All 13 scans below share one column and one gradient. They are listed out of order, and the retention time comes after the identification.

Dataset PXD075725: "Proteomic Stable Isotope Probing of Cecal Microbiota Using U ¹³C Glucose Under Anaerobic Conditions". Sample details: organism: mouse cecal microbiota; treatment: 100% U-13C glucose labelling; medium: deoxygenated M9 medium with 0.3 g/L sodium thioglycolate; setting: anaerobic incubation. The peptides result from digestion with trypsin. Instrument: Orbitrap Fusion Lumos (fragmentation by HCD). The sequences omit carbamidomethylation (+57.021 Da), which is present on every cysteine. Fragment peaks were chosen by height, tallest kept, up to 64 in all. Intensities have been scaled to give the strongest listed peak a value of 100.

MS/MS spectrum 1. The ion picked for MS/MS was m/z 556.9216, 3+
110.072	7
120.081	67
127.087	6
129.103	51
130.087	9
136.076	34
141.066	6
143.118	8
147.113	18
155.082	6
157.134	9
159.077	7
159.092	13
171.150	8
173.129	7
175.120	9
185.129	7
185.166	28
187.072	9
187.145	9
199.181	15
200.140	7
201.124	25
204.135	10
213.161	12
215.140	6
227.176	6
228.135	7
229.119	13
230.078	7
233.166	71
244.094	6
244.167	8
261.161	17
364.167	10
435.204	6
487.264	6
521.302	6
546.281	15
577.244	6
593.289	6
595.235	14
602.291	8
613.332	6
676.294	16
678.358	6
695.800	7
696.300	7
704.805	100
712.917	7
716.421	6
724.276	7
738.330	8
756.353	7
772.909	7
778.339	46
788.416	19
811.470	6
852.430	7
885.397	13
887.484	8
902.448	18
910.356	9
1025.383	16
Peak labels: 120.08 imm. F, 127.09 int(GP-CO), 129.10 y1-H2O+, 130.09 y1-NH3+, 147.11 y1+, 155.08 int(GP), 159.09 imm. W, 204.14 y2+, 233.17 a2+, 261.16 b2+, 364.17 y3+, 435.20 y4+, 577.24 y9++, 595.24 y5+, 676.29 y11++, 695.80 y12-H2O++, 696.30 y12-H2O++ iso1, 704.81 y12++, 724.28 y6+, 778.34 y13++, 910.36 y7+, 1025.38 y8+
First choice: IFGPTKDWECACGK
Reliability: 99%
Recorded at 30.6 min

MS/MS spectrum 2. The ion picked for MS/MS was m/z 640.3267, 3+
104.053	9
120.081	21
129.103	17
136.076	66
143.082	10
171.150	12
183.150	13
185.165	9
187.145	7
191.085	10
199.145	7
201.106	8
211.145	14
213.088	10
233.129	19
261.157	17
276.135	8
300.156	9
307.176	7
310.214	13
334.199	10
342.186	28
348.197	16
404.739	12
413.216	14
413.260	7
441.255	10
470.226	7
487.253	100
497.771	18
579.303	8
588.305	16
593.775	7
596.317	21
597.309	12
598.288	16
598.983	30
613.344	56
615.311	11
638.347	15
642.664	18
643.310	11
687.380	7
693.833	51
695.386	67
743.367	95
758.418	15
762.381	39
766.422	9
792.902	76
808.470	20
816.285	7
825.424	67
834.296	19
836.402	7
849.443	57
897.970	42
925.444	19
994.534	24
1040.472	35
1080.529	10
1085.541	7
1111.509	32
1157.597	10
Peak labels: 120.08 imm. F, 129.10 y1-H2O+, 136.08 imm. Y, 261.16 y2+, 300.16 int(IAD), 348.20 b7++, 404.74 b8++, 470.23 y4-NH3+, 487.25 y4+, 497.77 b10++, 579.30 b11++, 596.32 b6+, 598.29 y5-NH3+, 615.31 y5+, 695.39 b7+, 762.38 y6+, 808.47 b8+, 925.44 y7+, 994.53 b10+, 1040.47 y8+, 1111.51 y9+, 1157.60 b11+
First choice: KHASTAVIADYFQPENK
Reliability: 99%
Recorded at 31.3 min

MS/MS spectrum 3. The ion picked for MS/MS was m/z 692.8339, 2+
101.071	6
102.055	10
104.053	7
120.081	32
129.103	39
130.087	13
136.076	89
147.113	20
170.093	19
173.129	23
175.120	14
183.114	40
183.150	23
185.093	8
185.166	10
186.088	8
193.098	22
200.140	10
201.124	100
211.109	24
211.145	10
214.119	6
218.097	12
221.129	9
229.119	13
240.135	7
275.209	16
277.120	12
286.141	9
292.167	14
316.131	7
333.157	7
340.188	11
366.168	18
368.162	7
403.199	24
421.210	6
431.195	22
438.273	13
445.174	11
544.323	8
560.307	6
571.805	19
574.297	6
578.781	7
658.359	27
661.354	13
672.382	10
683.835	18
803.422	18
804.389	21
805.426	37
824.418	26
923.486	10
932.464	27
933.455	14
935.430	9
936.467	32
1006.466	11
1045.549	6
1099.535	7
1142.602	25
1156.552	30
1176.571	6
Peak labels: 102.06 a1+, 104.05 imm. M, 120.08 imm. F, 129.10 y1-H2O+, 130.09 y1-NH3+, 136.08 imm. Y, 147.11 y1+, 201.12 a2+, 211.11 b2-H2O+, 229.12 b2+, 275.21 y2+, 286.14 b3+, 292.17 int(YK), 368.16 int(FGY), 431.20 b4-H2O+, 438.27 y3+, 578.78 y9++, 658.36 y5+, 683.84 p-H2O++, 805.43 y6+, 936.47 y7+, 1099.54 y8+, 1156.55 y9+
First choice: EVGYMFGYYKK
Reliability: 99%
Likely also present: QGFEVYTAAEAAK (2+, m/z 692.84): 186.09 b2+, 333.16 b3+, 560.31 y6+, 661.35 y7+, 824.42 y8+, 923.49 y9+
Recorded at 34.9 min

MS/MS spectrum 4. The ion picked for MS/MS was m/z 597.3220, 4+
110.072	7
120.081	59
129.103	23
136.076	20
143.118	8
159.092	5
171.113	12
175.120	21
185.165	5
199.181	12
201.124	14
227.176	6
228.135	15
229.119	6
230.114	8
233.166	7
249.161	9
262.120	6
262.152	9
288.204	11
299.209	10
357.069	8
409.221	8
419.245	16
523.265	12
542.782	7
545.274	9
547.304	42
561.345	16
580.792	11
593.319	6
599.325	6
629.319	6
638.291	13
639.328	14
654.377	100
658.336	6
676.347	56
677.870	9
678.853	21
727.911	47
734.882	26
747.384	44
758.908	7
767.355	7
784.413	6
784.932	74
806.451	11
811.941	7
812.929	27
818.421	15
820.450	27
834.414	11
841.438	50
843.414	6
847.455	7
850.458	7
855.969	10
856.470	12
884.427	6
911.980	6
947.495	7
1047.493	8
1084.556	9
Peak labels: 120.08 imm. F, 175.12 y1+, 262.12 int(FN), 288.20 y2+, 419.25 y3+, 547.30 y4+, 561.35 b10++, 654.38 b12++, 658.34 y5-H2O+, 676.35 y5+, 727.91 b13++, 747.38 y6+, 784.93 b14++, 811.94 b15-NH3++, 818.42 y7+, 820.45 b15++, 847.46 b16-NH3++, 855.97 b16++, 856.47 b16++ iso1, 911.98 b17-NH3++
First choice: TIRPLRDGVIADFNAAEQMIR
Reliability: 99%
Recorded at 71.9 min

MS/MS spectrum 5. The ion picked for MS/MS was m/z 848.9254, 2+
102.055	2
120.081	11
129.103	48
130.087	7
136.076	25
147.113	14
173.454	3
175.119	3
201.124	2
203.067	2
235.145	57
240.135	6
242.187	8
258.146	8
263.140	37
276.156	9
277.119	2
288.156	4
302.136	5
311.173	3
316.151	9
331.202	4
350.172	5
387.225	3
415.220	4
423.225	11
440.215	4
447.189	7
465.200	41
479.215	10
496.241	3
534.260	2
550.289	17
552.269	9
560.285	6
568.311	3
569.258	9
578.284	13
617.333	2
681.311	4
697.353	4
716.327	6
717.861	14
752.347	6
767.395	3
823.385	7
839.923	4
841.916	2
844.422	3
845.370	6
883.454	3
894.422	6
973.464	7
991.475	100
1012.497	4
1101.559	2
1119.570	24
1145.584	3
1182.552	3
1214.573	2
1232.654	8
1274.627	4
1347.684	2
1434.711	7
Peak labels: 102.06 imm. E, 120.08 imm. F, 129.10 y1-H2O+, 130.09 y1-NH3+, 136.08 imm. Y, 147.11 y1+, 203.07 int(SD), 235.15 a2+, 240.14 int(PAA), 242.19 int(IK), 258.15 y2-H2O+, 263.14 b2+, 276.16 y2+, 277.12 int(EF), 302.14 int(VSD), 311.17 int(PAAA), 316.15 int(SDI), 350.17 b3+, 415.22 int(VSDI), 423.23 y3+, 440.22 int(PAAAE), 447.19 b4-H2O+, 465.20 b4+, 496.24 y9++, 534.26 y4-H2O+, 550.29 a5+, 552.27 y4+, 560.29 y10++, 569.26 int(PAAAEE), 578.28 b5+, 681.31 y5+, 717.86 y13++, 752.35 y6+, 767.40 y14++, 823.39 y7+, 839.92 p-H2O++, 894.42 y8+, 973.46 y9-H2O+, 991.48 y9+, 1101.56 y10-H2O+, 1119.57 y10+, 1145.58 b11+, 1232.65 y11+, 1274.63 b12+, 1347.68 y12+, 1434.71 y13+
First choice: YVSDIKPAAAEEFEK
Reliability: 99%
Recorded at 30.8 min

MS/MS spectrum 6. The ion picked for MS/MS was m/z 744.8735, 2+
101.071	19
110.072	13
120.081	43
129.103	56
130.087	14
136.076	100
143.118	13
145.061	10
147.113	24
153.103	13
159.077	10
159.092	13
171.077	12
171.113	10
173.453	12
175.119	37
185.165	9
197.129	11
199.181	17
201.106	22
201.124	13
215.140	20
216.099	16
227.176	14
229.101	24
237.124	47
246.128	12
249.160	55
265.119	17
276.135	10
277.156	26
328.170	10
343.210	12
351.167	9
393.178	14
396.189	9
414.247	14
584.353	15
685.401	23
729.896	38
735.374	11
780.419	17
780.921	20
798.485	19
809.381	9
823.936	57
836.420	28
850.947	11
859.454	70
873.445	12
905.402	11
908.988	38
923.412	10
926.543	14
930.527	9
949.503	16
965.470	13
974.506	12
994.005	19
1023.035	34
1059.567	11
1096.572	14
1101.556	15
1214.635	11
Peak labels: 101.07 imm. Q, 120.08 imm. F, 129.10 y1-H2O+, 130.09 y1-NH3+, 136.08 imm. Y, 147.11 y1+, 237.12 a2+, 265.12 b2+, 393.18 b3+, 735.37 y6+, 836.42 y7+, 949.50 y8+, 1096.57 y9+
First choice: TYQFITSMQEIK
Reliability: 99%
Likely also present: ELGNFQLTGIAPAR (2+, m/z 743.90): 175.12 y1+, 343.21 y3+, 414.25 y4+, 584.35 y6+, 685.40 y7+, 798.49 y8+, 926.54 y9+
Recorded at 55.4 min

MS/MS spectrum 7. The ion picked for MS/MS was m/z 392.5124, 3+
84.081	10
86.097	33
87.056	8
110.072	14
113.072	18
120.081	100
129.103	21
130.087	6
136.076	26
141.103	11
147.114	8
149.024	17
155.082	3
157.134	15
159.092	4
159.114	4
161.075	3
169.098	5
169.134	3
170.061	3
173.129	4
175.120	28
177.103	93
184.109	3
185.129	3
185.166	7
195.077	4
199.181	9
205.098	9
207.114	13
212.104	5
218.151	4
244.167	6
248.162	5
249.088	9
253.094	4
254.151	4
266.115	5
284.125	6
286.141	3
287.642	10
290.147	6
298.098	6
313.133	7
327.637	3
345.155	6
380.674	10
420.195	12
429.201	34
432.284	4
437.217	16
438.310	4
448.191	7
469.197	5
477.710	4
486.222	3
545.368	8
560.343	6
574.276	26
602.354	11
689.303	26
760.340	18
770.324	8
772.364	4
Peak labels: 87.06 imm. N, 110.07 imm. H, 120.08 imm. F, 141.10 int(PA-CO), 169.10 int(PA), 175.12 y1+, 177.10 a2+, 184.11 int(NP-CO), 205.10 b2+, 212.10 int(NP), 253.09 int(DH), 284.13 int(PAD), 287.64 y4++, 290.15 y2+, 345.16 y5++, 380.67 y6++, 429.20 y7++, 437.22 y3+, 477.71 y8-NH3++, 486.22 y8++, 574.28 y4+, 689.30 y5+, 760.34 y6+
First choice: GFNPADHFDR
Reliability: 99%
Recorded at 20.4 min

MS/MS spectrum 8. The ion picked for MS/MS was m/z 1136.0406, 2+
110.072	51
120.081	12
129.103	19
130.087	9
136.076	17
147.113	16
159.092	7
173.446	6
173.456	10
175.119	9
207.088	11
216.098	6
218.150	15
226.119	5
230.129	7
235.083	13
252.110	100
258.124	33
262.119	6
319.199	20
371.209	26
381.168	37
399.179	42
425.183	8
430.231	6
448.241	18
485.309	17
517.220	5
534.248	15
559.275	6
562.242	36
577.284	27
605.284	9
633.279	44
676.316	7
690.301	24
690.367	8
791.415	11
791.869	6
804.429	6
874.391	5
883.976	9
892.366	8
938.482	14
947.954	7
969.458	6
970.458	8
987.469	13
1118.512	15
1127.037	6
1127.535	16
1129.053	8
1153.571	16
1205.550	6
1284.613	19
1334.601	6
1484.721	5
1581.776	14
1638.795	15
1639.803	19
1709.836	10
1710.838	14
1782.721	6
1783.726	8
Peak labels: 110.07 imm. H, 120.08 imm. F, 129.10 y1-H2O+, 130.09 y1-NH3+, 136.08 imm. Y, 147.11 y1+, 216.10 int(SQ), 218.15 y2+, 226.12 int(AGP), 235.08 b2-NH3+, 252.11 b2+, 262.12 int(NF), 319.20 y3+, 381.17 b3-H2O+, 399.18 b3+, 425.18 int(NFY), 430.23 y4-H2O+, 448.24 y4+, 534.25 a4+, 559.28 y5-H2O+, 562.24 b4+, 577.28 y5+, 605.28 a5+, 633.28 b5+, 690.30 b6+, 690.37 y6+, 791.42 y7+, 874.39 b8+, 938.48 y8+, 969.46 b9-H2O+, 987.47 b9+, 1118.51 b10+, 1127.04 p-H2O++, 1127.54 p-NH3++, 1153.57 y10+, 1205.55 b11+, 1284.61 y11+, 1484.72 y13+, 1581.78 y14+, 1638.80 y15+, 1639.80 y15+ iso1, 1709.84 y16+, 1710.84 y16+ iso1
First choice: HNFYAGPSIMSQFTIEETAK
Reliability: 99%
Recorded at 63.1 min

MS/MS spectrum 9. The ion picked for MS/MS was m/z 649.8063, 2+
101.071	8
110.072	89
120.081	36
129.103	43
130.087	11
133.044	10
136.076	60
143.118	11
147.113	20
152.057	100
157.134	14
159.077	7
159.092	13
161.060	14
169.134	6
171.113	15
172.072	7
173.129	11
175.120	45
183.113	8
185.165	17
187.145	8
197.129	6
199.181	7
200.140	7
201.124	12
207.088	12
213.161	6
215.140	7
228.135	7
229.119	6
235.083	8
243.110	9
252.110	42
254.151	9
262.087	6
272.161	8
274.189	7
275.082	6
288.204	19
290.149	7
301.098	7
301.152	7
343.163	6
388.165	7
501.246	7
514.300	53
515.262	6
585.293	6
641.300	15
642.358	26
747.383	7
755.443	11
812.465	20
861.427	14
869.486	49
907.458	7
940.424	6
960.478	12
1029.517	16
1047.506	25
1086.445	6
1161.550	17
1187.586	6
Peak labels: 110.07 imm. H, 159.09 imm. W, 175.12 y1+, 235.08 b2-NH3+, 252.11 b2+, 290.15 y2+, 641.30 p-NH3++, 747.38 y6+, 861.43 y7+, 1047.51 y8+, 1161.55 y9+
First choice: HNWNNMVLDR
Reliability: 99%
Recorded at 25.0 min

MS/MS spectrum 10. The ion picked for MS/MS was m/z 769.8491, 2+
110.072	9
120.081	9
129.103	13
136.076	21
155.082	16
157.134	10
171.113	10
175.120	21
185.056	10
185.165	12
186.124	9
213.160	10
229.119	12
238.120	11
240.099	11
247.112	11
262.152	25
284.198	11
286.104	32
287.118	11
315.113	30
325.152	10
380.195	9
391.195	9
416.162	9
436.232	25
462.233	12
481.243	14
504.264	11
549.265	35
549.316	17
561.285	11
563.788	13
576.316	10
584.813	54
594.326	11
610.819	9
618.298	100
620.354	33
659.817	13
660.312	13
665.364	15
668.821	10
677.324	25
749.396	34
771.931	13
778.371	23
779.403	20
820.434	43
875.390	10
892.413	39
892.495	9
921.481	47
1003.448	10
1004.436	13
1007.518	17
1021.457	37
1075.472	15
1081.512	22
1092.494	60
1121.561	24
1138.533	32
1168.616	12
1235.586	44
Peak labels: 120.08 imm. F, 175.12 y1+, 185.06 b2-H2O+, 286.10 b3-H2O+, 315.11 int(PGC), 416.16 int(TPGC), 436.23 y3+, 549.32 y4+, 618.30 y11++, 620.35 y5+, 659.82 y12-H2O++, 660.31 y12-NH3++, 668.82 y12++, 749.40 y6+, 820.43 y7+, 921.48 y8+, 1081.51 y9+, 1138.53 y10+, 1235.59 y11+
First choice: DSTPGCTAEAINFR
Reliability: 99%
Recorded at 34.8 min

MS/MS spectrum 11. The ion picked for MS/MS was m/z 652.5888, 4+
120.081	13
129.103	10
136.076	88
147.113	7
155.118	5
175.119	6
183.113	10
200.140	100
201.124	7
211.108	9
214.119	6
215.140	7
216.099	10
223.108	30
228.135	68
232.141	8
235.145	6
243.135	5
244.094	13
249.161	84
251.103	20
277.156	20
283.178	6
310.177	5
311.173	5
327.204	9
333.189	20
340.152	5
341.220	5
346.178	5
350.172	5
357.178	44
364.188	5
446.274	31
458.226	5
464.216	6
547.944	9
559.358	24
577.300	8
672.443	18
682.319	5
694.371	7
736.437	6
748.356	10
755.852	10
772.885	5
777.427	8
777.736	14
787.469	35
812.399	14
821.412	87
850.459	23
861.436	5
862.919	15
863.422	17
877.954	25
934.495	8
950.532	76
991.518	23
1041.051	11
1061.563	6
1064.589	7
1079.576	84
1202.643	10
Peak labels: 129.10 y1-H2O+, 136.08 imm. Y, 147.11 y1+, 249.16 a2+, 277.16 b2+, 283.18 int(PGK), 310.18 y2+, 327.20 int(VNL), 341.22 int(NLL), 346.18 b3-H2O+, 350.17 int(SYV), 364.19 b3+, 464.22 int(SYVN), 547.94 y14+++, 694.37 y18+++, 736.44 y6+, 772.89 y13++, 777.74 y20+++, 812.40 y14-H2O++, 821.41 y14++, 877.95 y15++, 934.50 y16++, 991.52 y17++, 1041.05 y18++
First choice: YLSYVNLLPGKYDETDGKQLYK
Reliability: 99%
Recorded at 57.5 min

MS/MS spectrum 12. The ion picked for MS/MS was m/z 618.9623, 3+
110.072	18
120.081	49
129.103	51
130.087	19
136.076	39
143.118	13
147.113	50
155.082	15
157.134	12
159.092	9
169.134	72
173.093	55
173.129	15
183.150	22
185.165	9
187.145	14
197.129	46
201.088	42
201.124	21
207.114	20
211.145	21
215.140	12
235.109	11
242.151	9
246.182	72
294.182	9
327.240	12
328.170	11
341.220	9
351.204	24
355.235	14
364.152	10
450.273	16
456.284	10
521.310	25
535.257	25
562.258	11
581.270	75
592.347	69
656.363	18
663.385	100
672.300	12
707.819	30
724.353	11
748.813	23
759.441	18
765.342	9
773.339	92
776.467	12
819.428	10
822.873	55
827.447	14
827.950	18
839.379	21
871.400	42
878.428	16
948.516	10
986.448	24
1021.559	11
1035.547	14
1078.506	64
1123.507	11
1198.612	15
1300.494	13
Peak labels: 110.07 imm. H, 120.08 imm. F, 129.10 y1-H2O+, 130.09 y1-NH3+, 136.08 imm. Y, 147.11 y1+, 183.15 a2+, 211.15 b2+, 246.18 y2+, 328.17 int(PVM), 364.15 int(DFT), 562.26 y9++, 581.27 y15+++, 672.30 y11++, 707.82 y12++, 724.35 y6+, 773.34 y13++, 822.87 y14++, 839.38 y7+, 871.40 y15++, 986.45 y8+, 1123.51 y9+
First choice: IPVMAGYHFDFTDDVK
Reliability: 99%
Likely also present: AELDKVYSGDIAAAVGFK (3+, m/z 618.66): 201.09 b2+, 294.18 y2+, 351.20 y3+, 450.27 y4+, 521.31 y5+, 592.35 y6+, 656.36 b6+, 663.39 y7+, 776.47 y8+, 819.43 b7+, 948.52 y10+, 1035.55 y11+, 1078.51 b10+, 1198.61 y12+
Recorded at 63.0 min

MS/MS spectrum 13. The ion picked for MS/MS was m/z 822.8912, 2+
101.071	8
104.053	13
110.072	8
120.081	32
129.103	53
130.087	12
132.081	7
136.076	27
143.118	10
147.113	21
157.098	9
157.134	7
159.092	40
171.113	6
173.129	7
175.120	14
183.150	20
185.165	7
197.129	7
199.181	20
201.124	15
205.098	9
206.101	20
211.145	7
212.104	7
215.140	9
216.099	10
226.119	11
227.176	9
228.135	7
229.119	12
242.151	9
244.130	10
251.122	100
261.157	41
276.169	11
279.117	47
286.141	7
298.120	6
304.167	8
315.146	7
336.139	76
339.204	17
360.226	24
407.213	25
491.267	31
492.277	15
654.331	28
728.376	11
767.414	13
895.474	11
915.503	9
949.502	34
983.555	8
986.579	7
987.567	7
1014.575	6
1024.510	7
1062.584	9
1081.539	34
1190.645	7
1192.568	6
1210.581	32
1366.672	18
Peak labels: 101.07 imm. Q, 104.05 imm. M, 120.08 imm. F, 129.10 y1-H2O+, 130.09 y1-NH3+, 136.08 imm. Y, 147.11 y1+, 157.10 int(GV), 201.12 int(VE-CO), 205.10 int(FG), 229.12 int(VE), 242.15 int(QL), 244.13 y2-NH3+, 251.12 a2+, 261.16 y2+, 279.12 b2+, 286.14 int(GVE), 304.17 int(FGV), 336.14 b3+, 360.23 y3+, 491.27 y4+, 654.33 y5+, 767.41 y6+, 895.47 y7+, 1024.51 y8+, 1081.54 y9+, 1192.57 y10-H2O+, 1210.58 y10+, 1366.67 y12+
First choice: MFGVEGEQLYMVNK
Reliability: 99%
Recorded at 57.9 min